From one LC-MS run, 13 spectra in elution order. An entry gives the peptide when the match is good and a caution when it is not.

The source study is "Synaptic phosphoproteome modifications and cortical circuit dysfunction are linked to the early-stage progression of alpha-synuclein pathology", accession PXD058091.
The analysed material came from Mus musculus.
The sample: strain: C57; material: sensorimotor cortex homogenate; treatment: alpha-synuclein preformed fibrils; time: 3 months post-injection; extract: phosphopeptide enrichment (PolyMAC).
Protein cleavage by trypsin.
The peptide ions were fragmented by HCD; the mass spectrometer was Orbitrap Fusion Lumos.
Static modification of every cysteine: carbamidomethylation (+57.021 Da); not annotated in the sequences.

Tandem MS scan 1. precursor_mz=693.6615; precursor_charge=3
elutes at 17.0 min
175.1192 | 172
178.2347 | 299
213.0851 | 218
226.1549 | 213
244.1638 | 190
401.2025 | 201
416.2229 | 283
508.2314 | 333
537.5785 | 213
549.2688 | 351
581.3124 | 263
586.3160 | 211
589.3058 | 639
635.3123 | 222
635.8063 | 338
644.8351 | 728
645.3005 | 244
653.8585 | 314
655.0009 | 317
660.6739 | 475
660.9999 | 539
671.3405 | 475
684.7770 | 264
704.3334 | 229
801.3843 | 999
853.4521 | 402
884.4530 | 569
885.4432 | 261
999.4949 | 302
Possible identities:
- S(ph)NSLRKESPPTPDQGAASR at M+1: uncertain
- SNSLRKES(ph)PPTPDQGAASR at M+1: outside chance
- SNS(ph)LRKESPPTPDQGAASR at M+1: outside chance
Positional isomers that this scan does not fully resolve.
Protein's organism: Mus musculus
Ion assignments for the leading candidate: 175.1192 [y1], 589.3058 [y6], 660.6739 [prec-H3PO4+++], 704.3334 [y7], 801.3843 [y8], 884.4530 [b8-H3PO4], 999.4949 [y10]

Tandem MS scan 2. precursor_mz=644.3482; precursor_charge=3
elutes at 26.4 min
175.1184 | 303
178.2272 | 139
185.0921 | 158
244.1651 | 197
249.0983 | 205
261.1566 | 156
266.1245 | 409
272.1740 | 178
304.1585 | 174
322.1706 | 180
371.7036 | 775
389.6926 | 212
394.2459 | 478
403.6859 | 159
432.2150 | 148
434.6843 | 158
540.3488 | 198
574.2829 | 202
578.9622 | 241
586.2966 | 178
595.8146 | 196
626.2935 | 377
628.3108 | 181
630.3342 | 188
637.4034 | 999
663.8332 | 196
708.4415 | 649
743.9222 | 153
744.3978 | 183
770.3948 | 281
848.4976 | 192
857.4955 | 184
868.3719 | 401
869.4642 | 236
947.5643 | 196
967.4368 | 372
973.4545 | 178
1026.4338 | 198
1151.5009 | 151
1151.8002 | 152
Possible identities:
- HQPAAS(ph)PVVVRAPPAKPK at M+1: probable
Modifications: phosphorylation on S6 | Molecular formula: C84H141N26O24P | Protein's organism: Mus musculus
Ion assignments: 244.1651 [y2], 249.0983 [b2-NH3], 266.1245 [b2], 394.2459 [int. PPAK], 434.6843 [b8++], 540.3488 [y5], 637.4034 [y6], 708.4415 [y7], 770.3948 [b8-H3PO4], 868.3719 [b8], 869.4642 [b9-H3PO4], 967.4368 [b9]

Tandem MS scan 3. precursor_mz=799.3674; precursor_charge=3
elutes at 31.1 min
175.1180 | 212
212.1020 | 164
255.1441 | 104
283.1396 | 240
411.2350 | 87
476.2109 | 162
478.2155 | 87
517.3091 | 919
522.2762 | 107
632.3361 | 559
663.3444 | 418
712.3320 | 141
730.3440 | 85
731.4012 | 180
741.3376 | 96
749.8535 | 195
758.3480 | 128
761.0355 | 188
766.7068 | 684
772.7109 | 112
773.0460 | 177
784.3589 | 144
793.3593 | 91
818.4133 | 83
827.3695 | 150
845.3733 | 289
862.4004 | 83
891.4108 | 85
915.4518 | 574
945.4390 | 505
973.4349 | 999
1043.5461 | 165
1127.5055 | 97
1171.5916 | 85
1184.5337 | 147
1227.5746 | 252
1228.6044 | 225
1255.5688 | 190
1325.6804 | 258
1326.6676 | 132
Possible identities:
- GMMRPNASQPGGAKDSVN(deam)GT(ph)LAR: probable
Modifications: deamidation on N18 and phosphorylation on T20 | Molecular formula: C93H159N32O36PS2 | Precursor error: +1.2 ppm | Protein's organism: Mus musculus
Ion assignments: 175.1180 [y1], 212.1020 [int. PN], 283.1396 [int. PNA], 411.2350 [int. PGGAK], 476.2109 [b4], 478.2155 [b9-H2O++], 522.2762 [y10-H3PO4++], 663.3444 [y14-H3PO4++], 712.3320 [y14++], 730.3440 [a7], 741.3376 [b15-NH3++], 749.8535 [b15++], 758.3480 [b7], 766.7068 [prec-H3PO4+++], 784.3589 [b16-H2O++], 793.3593 [b16++], 827.3695 [b8-H2O], 845.3733 [b8], 891.4108 [b18-H2O++], 915.4518 [y9-H3PO4], 945.4390 [a9], 973.4349 [b9], 1043.5461 [y10-H3PO4], 1127.5055 [b11], 1171.5916 [y12-H3PO4], 1184.5337 [b12], 1227.5746 [a13], 1255.5688 [b13], 1325.6804 [y14-H3PO4]

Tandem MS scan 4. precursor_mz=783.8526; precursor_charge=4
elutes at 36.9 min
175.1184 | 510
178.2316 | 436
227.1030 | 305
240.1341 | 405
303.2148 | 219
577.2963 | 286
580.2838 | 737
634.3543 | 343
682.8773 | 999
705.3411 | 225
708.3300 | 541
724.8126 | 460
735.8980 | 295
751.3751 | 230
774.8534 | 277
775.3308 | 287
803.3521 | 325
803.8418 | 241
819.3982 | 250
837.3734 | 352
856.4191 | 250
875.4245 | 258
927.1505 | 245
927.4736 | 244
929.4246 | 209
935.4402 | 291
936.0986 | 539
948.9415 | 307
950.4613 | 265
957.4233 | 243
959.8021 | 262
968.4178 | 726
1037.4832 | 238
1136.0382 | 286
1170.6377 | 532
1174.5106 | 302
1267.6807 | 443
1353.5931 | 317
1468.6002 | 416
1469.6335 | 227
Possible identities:
- KTPEGRAS(ph)PALGSGHHDGSGDSLEMSSLDR at M+1: uncertain
- KT(ph)PEGRASPALGSGHHDGSGDSLEMSSLDR at M+1: outside chance
- KTPEGRASPALGS(ph)GHHDGSGDSLEMSSLDR at M+1: outside chance
Positional isomers that this scan does not fully resolve.
Ion assignments for the leading candidate: 175.1184 [y1], 577.2963 [y5], 708.3300 [y6], 803.3521 [y15++], 837.3734 [y7], 950.4613 [y8], 1037.4832 [y9], 1353.5931 [y13], 1468.6002 [y14]

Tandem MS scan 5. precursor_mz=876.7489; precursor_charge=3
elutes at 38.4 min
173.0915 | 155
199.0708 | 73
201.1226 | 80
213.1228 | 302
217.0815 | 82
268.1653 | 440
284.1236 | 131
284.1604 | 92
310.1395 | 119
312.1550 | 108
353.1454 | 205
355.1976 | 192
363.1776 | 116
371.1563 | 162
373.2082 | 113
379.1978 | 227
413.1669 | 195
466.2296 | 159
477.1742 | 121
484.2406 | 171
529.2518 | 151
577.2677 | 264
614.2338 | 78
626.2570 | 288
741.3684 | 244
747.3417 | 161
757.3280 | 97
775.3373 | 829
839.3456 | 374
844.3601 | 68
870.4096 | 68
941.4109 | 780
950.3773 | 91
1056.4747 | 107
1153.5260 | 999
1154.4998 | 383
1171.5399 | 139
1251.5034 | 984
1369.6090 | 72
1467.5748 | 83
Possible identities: none found

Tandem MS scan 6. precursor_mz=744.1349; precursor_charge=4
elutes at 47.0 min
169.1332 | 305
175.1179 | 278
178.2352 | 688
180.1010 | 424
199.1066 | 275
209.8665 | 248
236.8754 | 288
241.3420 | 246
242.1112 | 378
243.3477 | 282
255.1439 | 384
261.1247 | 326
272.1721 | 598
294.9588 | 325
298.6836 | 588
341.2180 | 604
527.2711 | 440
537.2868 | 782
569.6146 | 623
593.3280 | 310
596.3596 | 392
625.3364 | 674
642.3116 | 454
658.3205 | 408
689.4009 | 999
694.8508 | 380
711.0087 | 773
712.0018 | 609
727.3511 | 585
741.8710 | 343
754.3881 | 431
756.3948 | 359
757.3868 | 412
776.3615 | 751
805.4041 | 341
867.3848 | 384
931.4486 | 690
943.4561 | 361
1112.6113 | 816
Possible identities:
- RAPPGPLPPAASPGPPAASPPAAPSS(ph)PRAPR at M+1: probable
Modifications: phosphorylation on S26 | Molecular formula: C129H207N40O39P | Protein's organism: Mus musculus
Ion assignments: 175.1179 [y1], 242.1112 [int. SPG], 255.1439 [y2-NH3], 272.1721 [y2], 298.6836 [y5++], 569.6146 [y17+++], 593.3280 [y12-H3PO4++], 596.3596 [y5], 625.3364 [b14-NH3++], 642.3116 [y12++], 689.4009 [b7], 756.3948 [y16-H3PO4++], 805.4041 [y16++], 1112.6113 [b12]

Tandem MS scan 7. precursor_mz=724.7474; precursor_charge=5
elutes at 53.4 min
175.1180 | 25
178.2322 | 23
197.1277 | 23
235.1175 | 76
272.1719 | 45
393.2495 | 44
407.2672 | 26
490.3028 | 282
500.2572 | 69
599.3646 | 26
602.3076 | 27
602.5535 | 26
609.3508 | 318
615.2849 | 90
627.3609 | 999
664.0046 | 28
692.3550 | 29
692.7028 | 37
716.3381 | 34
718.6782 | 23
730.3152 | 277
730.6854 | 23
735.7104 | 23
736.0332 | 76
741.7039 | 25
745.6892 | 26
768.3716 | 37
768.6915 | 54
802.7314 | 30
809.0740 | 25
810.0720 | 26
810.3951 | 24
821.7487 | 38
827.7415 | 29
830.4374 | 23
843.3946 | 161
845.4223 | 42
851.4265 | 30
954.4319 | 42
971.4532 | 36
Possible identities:
- S(ph)SPSKHQPPPIRN(deam)LHQSNFSLSGAQIDDNNPR: uncertain
- S(ph)SPSKHQ(deam)PPPIRNLHQSNFSLSGAQIDDNNPR: outside chance
- SS(ph)PSKHQPPPIRNLHQSNFSLSGAQIDDNNPR at M+1: outside chance
- S(ph)SPSKHQPPPIRNLHQSN(deam)FSLSGAQIDDNNPR: outside chance
Ion assignments for the leading candidate: 175.1180 [y1], 272.1719 [y2], 500.2572 [y4], 615.2849 [y5], 730.3152 [y6], 830.4374 [b15-H3PO4++], 843.3946 [y7], 954.4319 [y8-NH3], 971.4532 [y8]

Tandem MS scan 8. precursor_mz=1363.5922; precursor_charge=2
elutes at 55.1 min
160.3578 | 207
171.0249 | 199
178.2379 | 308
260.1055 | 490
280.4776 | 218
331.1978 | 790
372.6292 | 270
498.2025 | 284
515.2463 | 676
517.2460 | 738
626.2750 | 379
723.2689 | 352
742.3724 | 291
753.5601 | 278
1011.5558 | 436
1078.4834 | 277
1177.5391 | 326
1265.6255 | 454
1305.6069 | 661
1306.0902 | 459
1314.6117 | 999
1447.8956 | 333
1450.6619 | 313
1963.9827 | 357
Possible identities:
- MQKEFGEDLVEQNSSYVQDS(ph)PSK at M+1: probable
Modifications: phosphorylation on S20 | Molecular formula: C112H174N29O46PS | Protein's organism: Mus musculus
Ion assignments: 260.1055 [b2], 331.1978 [y3], 498.2025 [y4], 515.2463 [y5-H3PO4], 517.2460 [b4], 723.2689 [y6-H2O], 742.3724 [y7-H3PO4], 1078.4834 [b9], 1177.5391 [b10], 1450.6619 [y13-H3PO4]

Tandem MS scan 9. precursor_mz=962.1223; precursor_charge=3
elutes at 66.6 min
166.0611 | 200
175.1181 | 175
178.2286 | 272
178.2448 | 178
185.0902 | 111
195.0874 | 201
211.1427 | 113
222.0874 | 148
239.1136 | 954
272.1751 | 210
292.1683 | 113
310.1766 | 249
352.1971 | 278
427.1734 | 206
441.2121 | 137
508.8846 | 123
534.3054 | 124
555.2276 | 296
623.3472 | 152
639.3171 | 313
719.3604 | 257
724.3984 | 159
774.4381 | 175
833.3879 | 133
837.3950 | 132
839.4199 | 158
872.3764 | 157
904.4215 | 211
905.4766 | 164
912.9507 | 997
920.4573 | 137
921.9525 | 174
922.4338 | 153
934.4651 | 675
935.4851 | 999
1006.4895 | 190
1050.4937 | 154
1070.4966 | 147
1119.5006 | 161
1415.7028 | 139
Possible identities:
- THLSLATNEDSSLLGKDS(ph)PPTPTMYK at M+1: favoured
Ion assignments: 239.1136 [b2], 310.1766 [y2], 352.1971 [b3], 441.2121 [y3], 534.3054 [b5-H2O], 623.3472 [b6], 639.3171 [y5], 724.3984 [b7], 934.4651 [y8]

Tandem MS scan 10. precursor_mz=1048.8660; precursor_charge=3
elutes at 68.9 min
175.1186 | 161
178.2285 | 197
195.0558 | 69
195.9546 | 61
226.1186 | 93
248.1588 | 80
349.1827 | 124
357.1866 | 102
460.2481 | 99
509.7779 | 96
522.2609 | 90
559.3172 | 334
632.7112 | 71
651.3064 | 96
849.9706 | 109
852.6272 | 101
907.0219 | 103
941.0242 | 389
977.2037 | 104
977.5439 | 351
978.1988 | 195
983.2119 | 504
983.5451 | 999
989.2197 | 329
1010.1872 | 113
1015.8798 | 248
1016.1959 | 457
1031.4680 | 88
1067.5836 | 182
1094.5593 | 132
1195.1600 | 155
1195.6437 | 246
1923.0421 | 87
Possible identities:
- RAEPSLHQVVLQPSRLS(ph)PLTQS(ph)PLSSR at M+1: favoured
- RAEPSLHQVVLQPSRLS(ph)PLT(ph)QSPLSSR at M+1: outside chance
Positional isomers that this scan does not fully resolve.
Protein's organism: Mus musculus
Ion assignments for the leading candidate: 175.1186 [y1], 349.1827 [y3], 357.1866 [b3], 509.7779 [b9++], 559.3172 [y5], 849.9706 [b15++], 941.0242 [b17-H3PO4++], 1015.8798 [prec-H3PO4+++], 1067.5836 [y10-H3PO4]

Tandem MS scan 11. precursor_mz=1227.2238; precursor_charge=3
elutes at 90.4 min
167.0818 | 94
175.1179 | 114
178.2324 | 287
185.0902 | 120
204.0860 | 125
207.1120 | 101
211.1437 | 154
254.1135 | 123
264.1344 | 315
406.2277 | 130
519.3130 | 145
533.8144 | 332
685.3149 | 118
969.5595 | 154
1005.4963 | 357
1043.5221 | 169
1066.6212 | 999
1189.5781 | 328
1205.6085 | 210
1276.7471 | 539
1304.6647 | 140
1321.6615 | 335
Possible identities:
- SPS(ph)FPIHEEDEEKLSEDS(ph)DAPLPPSGVELVLR at M+1: outside chance
- SPS(ph)FPIHEEDEEKLS(ph)EDSDAPLPPSGVELVLR at M+1: outside chance
- S(ph)PSFPIHEEDEEKLSEDS(ph)DAPLPPSGVELVLR at M+1: outside chance
- S(ph)PSFPIHEEDEEKLS(ph)EDSDAPLPPSGVELVLR at M+1: outside chance
Positional isomers that this scan does not fully resolve.
Ion assignments for the leading candidate: 167.0818 [b2-H2O], 175.1179 [y1], 185.0902 [b2], 211.1437 [int. PI], 254.1135 [b3-H3PO4], 533.8144 [y10++], 969.5595 [y9], 1066.6212 [y10], 1276.7471 [y12]

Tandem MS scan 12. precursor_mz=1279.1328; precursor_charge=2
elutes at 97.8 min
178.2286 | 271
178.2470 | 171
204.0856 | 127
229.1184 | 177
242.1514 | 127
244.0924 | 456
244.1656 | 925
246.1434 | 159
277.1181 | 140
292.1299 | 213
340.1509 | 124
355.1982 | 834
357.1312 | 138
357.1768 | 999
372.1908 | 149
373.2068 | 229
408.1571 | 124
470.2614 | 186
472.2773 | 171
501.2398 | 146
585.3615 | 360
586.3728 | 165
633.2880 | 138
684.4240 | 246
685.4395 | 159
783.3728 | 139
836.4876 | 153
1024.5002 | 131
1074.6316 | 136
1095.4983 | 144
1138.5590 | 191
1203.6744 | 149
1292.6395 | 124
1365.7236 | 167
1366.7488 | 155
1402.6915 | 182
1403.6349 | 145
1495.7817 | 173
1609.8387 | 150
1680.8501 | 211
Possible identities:
- LDQLFEMADQYQ(deam)YQVVLVEPK: probable
- LDQLFEMADQ(deam)YQYQVVLVEPK: outside chance
Positional isomers that this scan does not fully resolve.
Modifications: deamidation on Q12 | Molecular formula: C117H177N25O37S | Precursor error: +2.1 ppm | Protein's organism: Mus musculus
Ion assignments for the leading candidate: 229.1184 [b2], 242.1514 [int. QL], 244.0924 [int. DQ], 244.1656 [y2], 277.1181 [int. FE], 292.1299 [int. QY], 340.1509 [b3-NH3], 355.1982 [y3-H2O], 357.1768 [b3], 373.2068 [y3], 408.1571 [int. FEM], 470.2614 [b4], 472.2773 [y4], 585.3615 [y5], 684.4240 [y6], 1074.6316 [y9], 1203.6744 [y10], 1680.8501 [y14]

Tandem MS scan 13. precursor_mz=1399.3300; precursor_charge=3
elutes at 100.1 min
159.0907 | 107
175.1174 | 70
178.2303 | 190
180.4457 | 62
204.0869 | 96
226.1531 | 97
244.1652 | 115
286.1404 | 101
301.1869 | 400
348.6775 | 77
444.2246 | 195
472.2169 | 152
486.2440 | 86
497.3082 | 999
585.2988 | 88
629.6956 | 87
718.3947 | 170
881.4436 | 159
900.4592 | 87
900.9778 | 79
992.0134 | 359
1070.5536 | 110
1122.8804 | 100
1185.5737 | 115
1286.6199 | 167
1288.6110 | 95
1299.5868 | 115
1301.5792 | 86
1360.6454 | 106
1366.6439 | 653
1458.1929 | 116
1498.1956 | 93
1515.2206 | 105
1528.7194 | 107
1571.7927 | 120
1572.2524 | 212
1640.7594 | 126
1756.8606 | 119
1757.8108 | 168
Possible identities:
- AVDWIFSHIDDLDAEAAMDISEGRSAAESIS(ph)ESVPVGPK at M+1: outside chance
- AVDWIFSHIDDLDAEAAMDISEGRSAAESISES(ph)VPVGPK at M+1: outside chance
- AVDWIFSHIDDLDAEAAMDIS(ph)EGRSAAESISESVPVGPK at M+1: outside chance
- AVDWIFSHIDDLDAEAAMDISEGRSAAES(ph)ISESVPVGPK at M+1: outside chance
Positional isomers that this scan does not fully resolve.
Ion assignments for the leading candidate: 159.0907 [imm. W], 226.1531 [y2-H2O], 244.1652 [y2], 286.1404 [b3], 301.1869 [y3], 444.2246 [a4], 472.2169 [b4], 497.3082 [y5], 585.2988 [b5], 1185.5737 [y24-H3PO4++], 1299.5868 [b11]